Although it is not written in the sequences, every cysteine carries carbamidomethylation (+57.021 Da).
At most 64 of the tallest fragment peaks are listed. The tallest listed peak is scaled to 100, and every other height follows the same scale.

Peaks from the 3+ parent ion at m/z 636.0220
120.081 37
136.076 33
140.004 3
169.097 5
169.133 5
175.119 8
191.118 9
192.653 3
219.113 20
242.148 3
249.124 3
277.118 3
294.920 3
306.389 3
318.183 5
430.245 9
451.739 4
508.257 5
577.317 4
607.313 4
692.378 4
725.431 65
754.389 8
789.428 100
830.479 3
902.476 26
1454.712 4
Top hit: FAVVSALAASSLPALVM[Oxidation]SR (90%)
Mods: oxidation on M17; Precursor error: +2.5 ppm; Intensity explained: 69%; From protein: Large ribosomal subunit protein uL4 (RPL4, P49669); Location: 121-139; Stretches of unproven order: F1-A2, V4-A9, S10-L12, A14-L15, V16-S18
Ion assignments: imm. F 120.081 | int(PA) 169.097 | y1 175.119 | a2 191.118 | b2 219.113 | b3 318.183 | y4 508.257 | y6 692.378 | y7-CH4SO 725.431 | y7 789.428 | b9 830.479

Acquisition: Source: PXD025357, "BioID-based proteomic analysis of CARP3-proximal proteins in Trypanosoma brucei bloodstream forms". The sample comes from Trypanosoma brucei. Sample conditions: material: cells; time: bloodstream form. The protease used was trypsin. MS instrument: Q Exactive. Multiply charged fragments may be listed at their singly charged m/z, since the data were charge-deconvoluted.